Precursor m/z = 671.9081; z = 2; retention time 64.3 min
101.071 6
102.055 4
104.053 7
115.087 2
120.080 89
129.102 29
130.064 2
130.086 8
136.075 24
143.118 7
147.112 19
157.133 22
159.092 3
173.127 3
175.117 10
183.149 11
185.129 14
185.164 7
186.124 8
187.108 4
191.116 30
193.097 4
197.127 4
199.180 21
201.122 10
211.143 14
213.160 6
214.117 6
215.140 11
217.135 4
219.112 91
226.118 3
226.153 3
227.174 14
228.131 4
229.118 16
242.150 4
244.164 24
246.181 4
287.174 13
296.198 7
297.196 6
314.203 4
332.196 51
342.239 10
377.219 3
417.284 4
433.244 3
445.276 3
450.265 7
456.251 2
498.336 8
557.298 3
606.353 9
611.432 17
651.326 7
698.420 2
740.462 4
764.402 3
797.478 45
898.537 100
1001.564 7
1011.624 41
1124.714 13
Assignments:
y3: 342.239
y4: 498.336
y5: 611.432
y6: 740.462
y7: 797.478
y8: 898.537
y9: 1011.624
y10: 1124.714
b2: 219.112
b3: 332.196
b4: 445.276
b9: 1001.564
b11++: 606.353
y2-H2O: 227.174
a2: 191.116
a4: 417.284
int(AL-CO): 157.133
int(PL-CO): 183.149
int(AL): 185.129
int(LT-H2O): 197.127
int(PL): 211.143
int(LT): 215.140
imm E: 102.055
imm F: 120.080
Top hit: FALLTGELRPLI
Confidence in the match: very strong, 99%
Mods: none; Elemental formula: C64H107N15O16; Mass error: -0.3 ppm; Intensity explained: 67%; Bond coverage: 9 of 11; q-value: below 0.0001; Neutral mass: 1341.802 Da; Order not shown by the fragments: F1-A2, P10-L11

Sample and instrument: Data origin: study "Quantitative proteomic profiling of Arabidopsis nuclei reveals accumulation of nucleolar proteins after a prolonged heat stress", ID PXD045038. Sample origin: Arabidopsis thaliana. The study asks how heat stress changes the nuclear proteome of Arabidopsis seedlings. Nuclei were isolated from 15-day-old Col-0 seedlings at 22 °C, after 37 °C for 4 h or 24 h, and after 24 h recovery at 22 °C, with three biological replicates each, and analysed by label-free quantification. Recorded for this sample: strain: Col-0; material: seedling nuclei; time: 15-day-old seedlings; medium: MS medium with 1% sucrose; extract: nuclear protein extract. Proteolysis: trypsin. These spectra were measured on Q Exactive Plus.